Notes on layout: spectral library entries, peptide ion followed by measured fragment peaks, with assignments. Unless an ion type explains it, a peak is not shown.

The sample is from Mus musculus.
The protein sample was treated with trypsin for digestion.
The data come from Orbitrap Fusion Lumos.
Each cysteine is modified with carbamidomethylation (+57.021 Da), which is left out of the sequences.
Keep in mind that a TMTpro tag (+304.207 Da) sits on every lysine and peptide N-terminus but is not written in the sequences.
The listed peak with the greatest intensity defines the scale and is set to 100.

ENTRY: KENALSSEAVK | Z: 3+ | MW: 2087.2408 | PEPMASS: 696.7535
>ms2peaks
305.214:51% "tag ion",
451.320:100% "y1",
490.805:23% "b3++",
526.324:30% "b4++",
550.388:25% "y2",
621.426:20% "y3",
734.419:25% "b8++",
924.531:18% "y6",
980.604:21% "b3",
1251.754:20% "b6"
Assignment confidence: 0.98

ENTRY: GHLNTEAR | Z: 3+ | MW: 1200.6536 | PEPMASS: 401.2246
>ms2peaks
110.071:100% "Imm-H",
112.087:14% "Imm-R-NH3",
158.092:32% "y1-NH3",
175.119:84% "y1",
246.156:32% "y2",
250.149:13% "b2++",
305.214:36% "tag ion",
362.236:89% "b1",
471.300:25% "a2",
499.295:32% "b2",
573.263:13% "y5-NH3",
590.289:28% "y5",
703.374:17% "y6"
Assignment confidence: 0.98

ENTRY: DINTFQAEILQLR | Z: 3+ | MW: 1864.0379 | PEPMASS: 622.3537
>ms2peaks
120.081:100% "Imm-F",
175.119:26% "y1",
305.215:23% "tag ion",
416.262:19% "y3",
420.242:56% "b1",
529.346:39% "y4",
533.325:49% "b2",
642.430:39% "y5",
647.369:79% "b3",
720.422:13% "a4",
730.406:61% "b4-H2O",
748.416:76% "b4",
771.473:45% "y6",
842.509:86% "y7",
895.484:16% "b5",
952.557:19% "y8-H2O",
953.542:28% "y8-NH3",
970.568:65% "y8",
1117.636:10% "y9"
Assignment confidence: 0.99

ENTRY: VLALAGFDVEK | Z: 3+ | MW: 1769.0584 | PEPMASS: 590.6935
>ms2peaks
120.081:44% "Imm-F",
177.102:10% "GF-CO internal",
205.097:7% "GF internal",
263.103:10% "FD internal",
305.214:14% "tag ion",
320.124:10% "GFD internal",
376.287:7% "a1",
391.161:7% "AGFD internal",
404.283:26% "b1",
451.320:64% "y1",
517.367:30% "b2",
562.352:28% "y2-H2O",
580.363:61% "y2",
588.404:100% "b3",
679.431:18% "y3",
701.488:69% "b4",
772.525:29% "b5",
794.458:16% "y4",
829.546:36% "b6",
1091.641:11% "b8"
Assignment confidence: 0.99